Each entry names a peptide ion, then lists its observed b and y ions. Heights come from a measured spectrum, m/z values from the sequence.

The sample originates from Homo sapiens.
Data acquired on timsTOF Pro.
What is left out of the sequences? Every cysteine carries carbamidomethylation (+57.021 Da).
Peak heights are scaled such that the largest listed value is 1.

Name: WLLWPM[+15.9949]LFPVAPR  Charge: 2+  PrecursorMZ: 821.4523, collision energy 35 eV
272.172 (0.98) (y2)
300.171 (0.83) (b2)
413.255 (0.84) (b3)
599.334 (0.94) (b4)
1043.571 (1.00) (y9)

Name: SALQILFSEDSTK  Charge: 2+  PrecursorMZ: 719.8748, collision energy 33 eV
272.160 (0.35) (b3)
335.193 (0.28) (y3)
400.219 (1.00) (b4)
450.219 (0.33) (y4)
513.303 (0.78) (b5)
579.262 (0.50) (y5)
626.387 (0.30) (b6)
666.294 (0.48) (y6)
813.362 (0.40) (y7)
926.447 (0.55) (y8)
1039.531 (0.44) (y9)
1167.589 (0.52) (y10)
1280.673 (0.28) (y11)

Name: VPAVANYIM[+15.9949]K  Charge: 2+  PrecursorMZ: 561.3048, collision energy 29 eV
294.148 (0.54) (y2)
407.232 (0.60) (y3)
552.314 (0.85) (b6)
684.339 (1.00) (y5)
715.377 (0.63) (b7)
755.376 (0.81) (y6)
828.461 (0.75) (b8)
854.444 (0.48) (y7)
925.481 (0.76) (y8)
1022.534 (0.46) (y9)

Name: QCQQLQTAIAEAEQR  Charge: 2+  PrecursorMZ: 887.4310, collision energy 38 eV
432.220 (0.86) (y3)
503.257 (0.93) (y4)
632.300 (1.00) (y5)
703.337 (0.94) (y6)
816.421 (0.72) (y7)
887.404 (0.95) (b7)
887.458 (0.37) (y8)
958.441 (0.54) (b8)
988.506 (0.65) (y9)
1071.525 (0.59) (b9)

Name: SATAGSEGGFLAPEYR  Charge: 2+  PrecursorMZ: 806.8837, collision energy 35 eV
331.161 (0.78) (b4)
338.182 (0.37) (y2)
388.183 (0.28) (b5)
475.215 (0.42) (b6)
564.278 (0.77) (y4)
604.257 (0.60) (b7)
635.315 (1.00) (y5)
661.279 (0.31) (b8)
748.399 (0.67) (y6)
865.369 (0.06) (b10)
895.467 (0.53) (y7)
952.489 (0.76) (y8)
978.453 (0.11) (b11)
1009.510 (0.41) (y9)
1049.490 (0.17) (b12)
1138.553 (0.05) (y10)
1282.606 (0.39) (y12)

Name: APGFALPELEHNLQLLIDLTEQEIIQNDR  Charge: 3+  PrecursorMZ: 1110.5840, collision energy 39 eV
532.247 (0.95) (y4)
557.308 (0.91) (b6)
645.331 (0.52) (y5)
654.361 (0.19) (b7)
872.475 (0.77) (b16(2+))
896.488 (0.25) (b9)
1222.147 (1.00) (b22(2+))
1473.718 (0.56) (y12)

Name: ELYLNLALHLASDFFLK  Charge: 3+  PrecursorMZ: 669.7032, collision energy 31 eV
595.832 (0.54) (y10(2+))
631.351 (0.82) (y11(2+))
687.893 (0.83) (y12(2+))
744.914 (0.84) (y13(2+))
756.393 (0.56) (y6)
801.456 (1.00) (y14(2+))
827.430 (0.42) (y7)
882.988 (0.86) (y15(2+))
940.514 (0.95) (y8)
1077.573 (0.26) (y9)

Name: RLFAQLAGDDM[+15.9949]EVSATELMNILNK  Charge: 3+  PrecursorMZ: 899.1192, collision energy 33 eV
261.156 (0.31) (y2)
365.224 (1.00) (b6(2+))
374.240 (0.74) (y3)
487.324 (0.75) (y4)
544.280 (0.89) (b10(2+))
601.367 (0.73) (y5)
617.798 (0.19) (b11(2+))
682.319 (0.57) (b12(2+))
729.441 (0.34) (b6)
731.853 (0.42) (b13(2+))
732.407 (0.34) (y6)
800.478 (0.38) (b7)
810.888 (0.54) (b15(2+))
845.491 (0.32) (y7)
925.933 (0.64) (b17(2+))
972.526 (0.16) (b9)
974.534 (0.40) (y8)
982.475 (0.36) (b18(2+))
983.958 (0.70) (y18(2+))
1075.582 (0.38) (y9)
1087.553 (0.60) (b10)
1161.559 (0.33) (b21(2+))
1233.651 (0.57) (y11)
1363.631 (0.35) (b12)

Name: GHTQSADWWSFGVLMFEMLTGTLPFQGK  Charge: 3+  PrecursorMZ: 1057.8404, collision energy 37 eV
332.193 (0.96) (y3)
474.761 (1.00) (y9(2+))
479.261 (0.59) (y4)
576.314 (0.57) (y5)
689.398 (0.54) (y6)
730.323 (0.56) (b13(2+))
847.467 (0.78) (y8)
1321.682 (0.72) (y12)